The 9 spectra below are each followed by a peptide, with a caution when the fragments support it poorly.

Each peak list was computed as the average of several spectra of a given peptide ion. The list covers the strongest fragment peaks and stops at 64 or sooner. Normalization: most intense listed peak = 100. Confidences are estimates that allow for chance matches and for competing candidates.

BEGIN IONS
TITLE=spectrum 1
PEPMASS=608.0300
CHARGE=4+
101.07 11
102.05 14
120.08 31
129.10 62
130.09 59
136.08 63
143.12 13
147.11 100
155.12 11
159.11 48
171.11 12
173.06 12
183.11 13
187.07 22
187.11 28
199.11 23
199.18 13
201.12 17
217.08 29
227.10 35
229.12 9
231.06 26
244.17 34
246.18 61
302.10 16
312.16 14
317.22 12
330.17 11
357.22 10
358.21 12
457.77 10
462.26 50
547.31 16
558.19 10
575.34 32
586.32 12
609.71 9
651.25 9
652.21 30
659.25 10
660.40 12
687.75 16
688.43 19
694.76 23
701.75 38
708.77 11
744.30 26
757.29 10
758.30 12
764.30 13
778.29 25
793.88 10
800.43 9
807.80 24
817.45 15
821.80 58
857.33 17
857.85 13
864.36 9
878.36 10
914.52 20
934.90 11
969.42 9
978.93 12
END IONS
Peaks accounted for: y1+ +K at 147.11; y2+ +V at 246.18; y4+ +SE at 462.26; y5+ +I at 575.34; y6+ +L at 688.43; y8+ +PE at 914.52; y8++ at 457.77; y14++ at 793.88; b2+ +VS at 187.11; y1-H2O+ at 129.10; y1-NH3+ at 130.09; y3-H2O+ at 357.22; y7-NH3+ at 800.43; a2+ at 159.11; int GL-CO at 143.12; int GL at 171.11; int IS-H2O at 183.11; int PE-CO at 199.11; int IS at 201.12; int SE at 217.08; int PE at 227.10; int EV at 229.12; int ISE-H2O at 312.16; int ISE at 330.17; imm E at 102.05; imm F at 120.08; imm Y at 136.08
Candidate peptides:
1) VSGGSYEYFEGMGLPELISEVK with a potassium ion in place of a proton (+37.956 Da) (unlocalised) (highly likely)

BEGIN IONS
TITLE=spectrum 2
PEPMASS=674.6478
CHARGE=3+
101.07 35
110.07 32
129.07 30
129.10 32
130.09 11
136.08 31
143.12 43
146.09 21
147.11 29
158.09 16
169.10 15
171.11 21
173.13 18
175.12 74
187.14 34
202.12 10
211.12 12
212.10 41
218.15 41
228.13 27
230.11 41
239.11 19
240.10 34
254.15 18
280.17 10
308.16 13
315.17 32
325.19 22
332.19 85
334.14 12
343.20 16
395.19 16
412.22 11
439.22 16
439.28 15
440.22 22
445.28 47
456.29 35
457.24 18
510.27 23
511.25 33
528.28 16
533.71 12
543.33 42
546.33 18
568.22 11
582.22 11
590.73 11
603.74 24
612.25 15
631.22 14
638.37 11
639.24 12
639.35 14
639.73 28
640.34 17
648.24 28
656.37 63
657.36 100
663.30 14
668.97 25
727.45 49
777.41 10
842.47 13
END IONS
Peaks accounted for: y1+ +R at 175.12; y4+ +PAI at 456.29; y5+ +S at 543.33; y7+ +AL at 727.45; y8+ +D at 842.47; b5+ at 528.28; y1-NH3+ at 158.09; b2-H2O+ at 239.11; b2-NH3+ at 240.10; b5-H2O+ at 510.27; b5-NH3+ at 511.25; a1+ at 101.07; precursor-NH3+++ at 668.97
Candidate peptides:
1) QQASLEEQNNDALSPAIR with a potassium ion in place of a proton (+37.956 Da); the site is not settled (highly likely)

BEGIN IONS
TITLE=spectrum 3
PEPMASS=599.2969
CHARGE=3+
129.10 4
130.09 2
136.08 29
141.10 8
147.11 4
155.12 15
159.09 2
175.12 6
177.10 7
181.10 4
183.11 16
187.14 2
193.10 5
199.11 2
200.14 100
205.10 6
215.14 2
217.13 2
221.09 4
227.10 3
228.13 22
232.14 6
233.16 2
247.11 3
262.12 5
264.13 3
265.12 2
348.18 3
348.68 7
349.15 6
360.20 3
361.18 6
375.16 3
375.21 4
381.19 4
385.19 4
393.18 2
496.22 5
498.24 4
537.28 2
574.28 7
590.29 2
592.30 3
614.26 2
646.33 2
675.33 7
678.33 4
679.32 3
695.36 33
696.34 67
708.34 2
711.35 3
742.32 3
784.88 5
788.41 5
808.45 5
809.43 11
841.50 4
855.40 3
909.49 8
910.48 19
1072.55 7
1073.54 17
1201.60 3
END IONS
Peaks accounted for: y1+ +R at 175.12; y2+ +G at 232.14; y3+ +Q[Deamidated] at 361.18; y3++ at 181.10; y4+ +H at 498.24; y6+ +PT at 696.34; y6++ at 348.68; y7+ +I at 809.43; y8+ +T at 910.48; y9+ +Y at 1073.54; y9++ at 537.28; y10+ +Q at 1201.60; y12++ +GY at 711.35; y13++ +F at 784.88; b2+ +NI at 228.13; b3+ +F at 375.21; y6-H2O+ at 678.33; y6-NH3+ at 679.32; y10-H2O++ at 592.30; a2+ at 200.14; int FG-CO at 177.10; int TI-CO at 187.14; int GY-CO at 193.10; int PT at 199.11; int FG at 205.10; int TI at 215.14; int GY at 221.09; int YT-H2O at 247.11; int YT at 265.12; int GYQ at 349.15; int QYT-H2O at 375.16; int QYT at 393.18; int FGYQ at 496.22; imm Y at 136.08
Candidate peptides:
1) NIFGYQYTIPTHQ[Deamidated]GR (almost certain)
Chemical formula: C82H118N22O24

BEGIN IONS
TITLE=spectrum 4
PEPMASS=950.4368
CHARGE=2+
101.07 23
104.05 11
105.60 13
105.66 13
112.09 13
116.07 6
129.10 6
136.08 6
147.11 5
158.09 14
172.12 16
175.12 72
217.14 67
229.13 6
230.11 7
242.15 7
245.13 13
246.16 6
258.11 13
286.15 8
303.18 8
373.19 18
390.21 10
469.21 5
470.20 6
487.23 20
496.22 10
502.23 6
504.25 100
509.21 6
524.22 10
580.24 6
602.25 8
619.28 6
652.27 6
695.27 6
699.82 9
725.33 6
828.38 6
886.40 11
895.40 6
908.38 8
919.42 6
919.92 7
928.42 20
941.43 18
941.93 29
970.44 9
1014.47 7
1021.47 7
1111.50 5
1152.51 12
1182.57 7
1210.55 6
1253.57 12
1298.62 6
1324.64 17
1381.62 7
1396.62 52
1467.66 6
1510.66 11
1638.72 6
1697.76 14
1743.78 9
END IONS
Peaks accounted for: y1+ +R at 175.12; y2+ +A at 246.16; y3+ +G at 303.18; y4+ +S at 390.21; y5+ +N at 504.25; y6+ +D at 619.28; y15++ at 828.38; b2+ +MI at 245.13; b3+ +Q at 373.19; b4+ +E[Cation:Na] at 524.22; b5+ +Q at 652.27; b9+ at 1111.50; b10+ +V at 1210.55; b12+ +AD at 1396.62; b13+ +N at 1510.66; y1-NH3+ at 158.09; y2-NH3+ at 229.13; y3-NH3+ at 286.15; y5-NH3+ at 487.23; y6-NH3+ at 602.25; y9-NH3+ at 886.40; y15-NH3+ at 1638.72; a2+ at 217.14; a4+ at 496.22; a10+ at 1182.57; precursor-H2O++ at 941.43; precursor-NH3++ at 941.93; int QT at 230.11; int IQ at 242.15; imm Q at 101.07; imm M at 104.05; imm R-NH3 at 112.09
Candidate peptides:
1) MIQEQTMLNVADNSGAR with a sodium ion in place of a proton (+21.982 Da) (unlocalised) (almost certain)

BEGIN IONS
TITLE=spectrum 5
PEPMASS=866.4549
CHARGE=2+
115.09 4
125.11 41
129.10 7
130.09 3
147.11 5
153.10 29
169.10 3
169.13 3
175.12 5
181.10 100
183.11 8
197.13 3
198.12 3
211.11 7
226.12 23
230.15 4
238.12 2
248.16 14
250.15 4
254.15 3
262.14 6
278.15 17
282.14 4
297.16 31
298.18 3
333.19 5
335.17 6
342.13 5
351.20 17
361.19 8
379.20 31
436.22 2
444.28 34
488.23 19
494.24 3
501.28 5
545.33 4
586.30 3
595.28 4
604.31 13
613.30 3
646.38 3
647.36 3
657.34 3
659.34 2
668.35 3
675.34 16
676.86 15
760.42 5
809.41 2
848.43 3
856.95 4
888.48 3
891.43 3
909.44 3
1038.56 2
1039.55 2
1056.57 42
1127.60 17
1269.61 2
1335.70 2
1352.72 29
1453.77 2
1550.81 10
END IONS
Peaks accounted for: y1+ +K at 147.11; y2+ +T at 248.16; y4+ +PV at 444.28; y5+ +T at 545.33; y6+ +T at 646.38; y7+ +N at 760.42; y8+ +Q at 888.48; y10+ +PA at 1056.57; y11+ +A at 1127.60; y13+ +PQ at 1352.72; y13++ at 676.86; y1-H2O+ at 129.10; y1-NH3+ at 130.09; y2-H2O+ at 230.15; y10-H2O+ at 1038.56; y13-NH3+ at 1335.70; y13-NH3++ at 668.35; int APQ at 297.16; int TPV at 298.18; int PAQNTT at 613.30; y10-H2O+ isotope at 1039.55
Candidate peptides:
1) [Carbamyl]-PAPAPQAPAQNTTPVTK (almost certain)
Chemical formula: C75H122N22O25

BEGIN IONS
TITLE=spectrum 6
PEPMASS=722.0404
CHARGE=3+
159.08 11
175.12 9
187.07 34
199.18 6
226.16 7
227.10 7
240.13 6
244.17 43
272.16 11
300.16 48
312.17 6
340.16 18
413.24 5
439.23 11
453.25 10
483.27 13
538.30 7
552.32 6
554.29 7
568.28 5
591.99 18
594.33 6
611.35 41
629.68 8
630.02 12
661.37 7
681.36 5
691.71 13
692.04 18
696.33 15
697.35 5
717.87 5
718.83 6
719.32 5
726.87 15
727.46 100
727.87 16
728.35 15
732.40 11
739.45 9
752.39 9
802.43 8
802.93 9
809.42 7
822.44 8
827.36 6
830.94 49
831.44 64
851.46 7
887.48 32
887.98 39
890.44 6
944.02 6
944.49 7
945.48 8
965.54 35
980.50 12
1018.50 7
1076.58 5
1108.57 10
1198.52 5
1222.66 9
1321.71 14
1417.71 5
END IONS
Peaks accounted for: y2+ +PK at 244.17; y6+ at 611.35; y7+ +K at 739.45; y9+ +PE at 965.54; y9++ at 483.27; y11+ +EQ at 1222.66; y12+ +V at 1321.71; y12++ at 661.37; y14++ +AA at 732.40; b2+ +GE at 187.07; b3+ +I at 300.16; b4+ +L at 413.24; y2-H2O+ at 226.16; y6-NH3+ at 594.33; y8-NH3+ at 851.46; y10-NH3+ at 1076.58; y10-H2O++ at 538.30; a2+ at 159.08; a3+ at 272.16; int PAA at 240.13
Candidate peptides:
1) GEILGGM[Carbamyl]AAVEQPEKPAAQPK (almost certain)
Chemical formula: C93H154N26O31S

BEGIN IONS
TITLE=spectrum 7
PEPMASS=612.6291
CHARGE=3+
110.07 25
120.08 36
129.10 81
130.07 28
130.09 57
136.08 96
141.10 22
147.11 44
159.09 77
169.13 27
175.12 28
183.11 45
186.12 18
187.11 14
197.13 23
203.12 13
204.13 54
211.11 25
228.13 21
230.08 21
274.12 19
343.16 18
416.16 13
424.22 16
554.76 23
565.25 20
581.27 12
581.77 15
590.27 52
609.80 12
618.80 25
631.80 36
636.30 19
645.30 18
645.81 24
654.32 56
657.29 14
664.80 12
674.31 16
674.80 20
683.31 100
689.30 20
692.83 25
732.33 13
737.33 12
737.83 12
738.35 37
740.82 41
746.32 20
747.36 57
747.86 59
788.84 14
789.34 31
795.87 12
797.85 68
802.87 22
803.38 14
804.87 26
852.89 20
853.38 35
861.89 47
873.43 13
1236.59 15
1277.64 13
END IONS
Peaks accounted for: y9+ at 873.43; y12+ +SIY at 1236.59; y12++ at 618.80; y13++ +A at 654.32; y14++ +W at 747.36; y15++ +D at 804.87; y16++ +N at 861.89; b2+ +IN at 228.13; b3+ +D at 343.16; y12-H2O++ at 609.80; y13-H2O++ at 645.30; y13-NH3++ at 645.81; y14-H2O++ at 738.35; y15-H2O++ at 795.87; y16-H2O++ at 852.89; y16-NH3++ at 853.38; b2-NH3+ at 211.11; int NDW at 416.16; imm Y at 136.08; imm W at 159.09; y14++ isotope at 747.86
Candidate peptides:
1) INDWASIYGVVGVGYGK + a potassium ion in place of a proton (+37.956 Da) (site open) (highly likely)

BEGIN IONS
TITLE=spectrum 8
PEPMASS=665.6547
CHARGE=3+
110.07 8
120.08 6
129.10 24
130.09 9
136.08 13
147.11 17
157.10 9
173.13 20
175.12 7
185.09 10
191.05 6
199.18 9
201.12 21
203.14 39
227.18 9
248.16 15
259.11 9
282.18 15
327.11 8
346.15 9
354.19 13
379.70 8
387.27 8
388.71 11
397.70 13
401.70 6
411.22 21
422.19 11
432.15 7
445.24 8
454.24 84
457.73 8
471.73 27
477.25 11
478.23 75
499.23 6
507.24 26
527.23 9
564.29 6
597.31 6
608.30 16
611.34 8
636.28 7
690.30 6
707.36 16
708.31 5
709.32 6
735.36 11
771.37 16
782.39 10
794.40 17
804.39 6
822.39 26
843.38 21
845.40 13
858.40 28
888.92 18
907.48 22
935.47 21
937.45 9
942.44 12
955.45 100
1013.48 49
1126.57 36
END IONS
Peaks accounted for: y1+ +K at 147.11; y2+ +T at 248.16; y3+ +Y at 411.22; y5+ +SI at 611.34; y6+ +C[Carbamidomethyl] at 771.37; y7+ +S at 858.40; y8+ +P at 955.45; y8++ at 478.23; b2+ +IS at 201.12; y1-H2O+ at 129.10; y1-NH3+ at 130.09; y8-H2O+ at 937.45; y16-H2O++ at 888.92; b3-H2O+ at 282.18; a2+ at 173.13; int PSC[Carbamidomethyl]S at 432.15; int PSC[Carbamidomethyl]SIY at 708.31; imm H at 110.07; imm Y at 136.08
Candidate peptides:
1) ISVMGHGM[Carbamidomethyl]GIPSC[Carbamidomethyl]SIYTK (about even)
2) ISVM[Carbamidomethyl]GHGMGIPSC[Carbamidomethyl]SIYTK (less likely)
3) ISVMGH[Carbamidomethyl]GMGIPSC[Carbamidomethyl]SIYTK (less likely)
The peaks do not settle the modification site.

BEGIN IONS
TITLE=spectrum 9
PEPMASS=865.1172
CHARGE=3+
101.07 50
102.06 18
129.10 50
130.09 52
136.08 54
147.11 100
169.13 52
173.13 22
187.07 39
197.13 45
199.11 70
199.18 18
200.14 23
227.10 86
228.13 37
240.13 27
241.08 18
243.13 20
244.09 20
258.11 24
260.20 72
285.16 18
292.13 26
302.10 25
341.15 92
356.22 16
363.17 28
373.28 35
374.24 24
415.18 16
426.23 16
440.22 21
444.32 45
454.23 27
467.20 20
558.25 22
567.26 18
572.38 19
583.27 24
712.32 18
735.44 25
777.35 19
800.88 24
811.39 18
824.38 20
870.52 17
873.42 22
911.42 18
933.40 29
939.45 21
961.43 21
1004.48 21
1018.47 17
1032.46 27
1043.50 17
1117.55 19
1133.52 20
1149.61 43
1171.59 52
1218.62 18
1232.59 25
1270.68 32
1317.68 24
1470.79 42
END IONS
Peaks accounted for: y1+ +K at 147.11; y2+ +I at 260.20; y3+ +L at 373.28; y4+ +A at 444.32; y5+ +Q at 572.38; y6+ +Y at 735.44; y10+ at 1149.61; b2+ +VP at 197.13; b4+ +EN at 440.22; b8+ at 961.43; b9+ +A at 1032.46; b11+ +IS at 1232.59; y1-H2O+ at 129.10; y1-NH3+ at 130.09; a2+ at 169.13; a9+ at 1004.48; int GED at 302.10; int PEN at 341.15; int YQA at 363.17; int GEDL at 415.18; int PENL at 454.23; int PENLE at 583.27; imm Q at 101.07; imm E at 102.06; imm Y at 136.08
Candidate peptides:
1) VPENLEEQAISLVGEDLYQALIK plus a sodium ion in place of a proton (+21.982 Da), site not determined (almost certain)

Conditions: Sample organism: Escherichia coli. The spectra were recorded with HCD fragmentation.